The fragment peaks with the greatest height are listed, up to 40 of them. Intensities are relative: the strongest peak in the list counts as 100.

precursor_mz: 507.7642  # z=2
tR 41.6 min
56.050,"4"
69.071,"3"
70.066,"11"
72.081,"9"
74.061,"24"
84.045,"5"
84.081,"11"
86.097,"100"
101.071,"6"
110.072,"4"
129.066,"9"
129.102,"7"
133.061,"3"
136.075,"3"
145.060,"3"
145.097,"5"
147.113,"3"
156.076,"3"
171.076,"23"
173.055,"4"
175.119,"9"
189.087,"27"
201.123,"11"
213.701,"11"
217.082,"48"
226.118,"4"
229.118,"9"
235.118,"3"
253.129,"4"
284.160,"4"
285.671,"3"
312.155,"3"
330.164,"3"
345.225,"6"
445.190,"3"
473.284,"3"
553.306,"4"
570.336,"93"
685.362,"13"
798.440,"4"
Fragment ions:
- 70.066: imm. P
- 74.061: a1
- 84.045: imm. Q-NH3
- 86.097: imm. L/I
- 101.071: imm. Q
- 175.119: y1
- 189.087: a2
- 201.123: internal DI-CO
- 217.082: b2
- 226.118: internal PQ
- 229.118: internal DI
- 285.671: y5++
- 312.155: b3-H2O
- 330.164: b3
- 345.225: y3
- 445.190: b4
- 473.284: y4
- 553.306: y5-NH3
- 570.336: y5
- 685.362: y6
- 798.440: y7
Proposed sequence: TDIDPQGLR (confidence 99%)
Modifications: none; Chemical formula: C42H71N13O16; Monoisotopic mass: 1013.5142 Da; Precursor mass error: -0.3 ppm; Matched intensity: 77%; Cleavages seen: 6 of 8; Organism: Fructobacillus tropaeoli; Precursor neutral mass: 1013.514 Da

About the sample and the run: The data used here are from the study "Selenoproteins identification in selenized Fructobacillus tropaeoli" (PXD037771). The sample under study is from Fructobacillus tropaeoli. Conditions of this sample: strain: CRL 2034; material: cell-free extract; medium: MRSf; time: 24 h growth; extract: size-exclusion chromatography selenium peak fraction, trypsin digest. Protein cleavage by trypsin. Instrument: Q Exactive HF; fragmentation: HCD.